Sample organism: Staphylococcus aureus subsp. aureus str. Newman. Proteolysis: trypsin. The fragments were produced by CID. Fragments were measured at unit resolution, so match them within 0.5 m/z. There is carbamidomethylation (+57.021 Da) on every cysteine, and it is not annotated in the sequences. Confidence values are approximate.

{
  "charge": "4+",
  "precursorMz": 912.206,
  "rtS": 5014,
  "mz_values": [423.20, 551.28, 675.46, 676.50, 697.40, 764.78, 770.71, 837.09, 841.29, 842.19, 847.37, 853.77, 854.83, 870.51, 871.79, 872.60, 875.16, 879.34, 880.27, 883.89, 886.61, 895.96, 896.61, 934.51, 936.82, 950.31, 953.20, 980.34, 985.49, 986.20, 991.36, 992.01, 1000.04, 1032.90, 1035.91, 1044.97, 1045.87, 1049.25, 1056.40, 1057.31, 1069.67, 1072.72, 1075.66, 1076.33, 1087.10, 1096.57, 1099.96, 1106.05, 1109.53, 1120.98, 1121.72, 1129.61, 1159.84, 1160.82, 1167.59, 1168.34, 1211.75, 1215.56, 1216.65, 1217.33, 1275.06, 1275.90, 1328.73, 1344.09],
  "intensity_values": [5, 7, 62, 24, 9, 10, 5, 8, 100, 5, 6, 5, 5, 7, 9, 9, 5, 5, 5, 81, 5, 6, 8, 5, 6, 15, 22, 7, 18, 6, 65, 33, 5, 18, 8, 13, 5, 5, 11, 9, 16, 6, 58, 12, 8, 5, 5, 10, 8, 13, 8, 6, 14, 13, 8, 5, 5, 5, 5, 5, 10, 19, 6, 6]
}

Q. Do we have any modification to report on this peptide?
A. No.

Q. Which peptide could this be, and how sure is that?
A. DGIHGATFASEELTEESESKRPSVQIGDPFVGKK [near certain]

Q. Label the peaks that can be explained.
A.
423.20: b4
551.28: b6
675.46: y6
676.50: y6 iso1
764.78: y14++
847.37: y8
870.51: b9
936.82: y17++
980.34: y18++
991.36: b28+++
1032.90: y28+++
1044.97: y19++
1056.40: y29+++
1075.66: y30+++
1109.53: y20++
1120.98: y31+++
1159.84: y21++
1167.59: b33+++
1215.56: b12
1216.65: b12 iso1
1328.73: b13

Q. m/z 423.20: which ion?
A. For m/z 423.20, the assignment is b4: the first 4 residues (DGIH), charge 1+.

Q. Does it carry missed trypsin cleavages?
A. No cut occurred after K20 and K33, so the count is 2.

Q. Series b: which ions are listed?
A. b4, b6, b9, b12, b13, b28 and b33.

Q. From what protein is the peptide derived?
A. Phosphoribosylformylglycinamidine synthase subunit PurL (purL, A6QFS7), residues 221 to 254.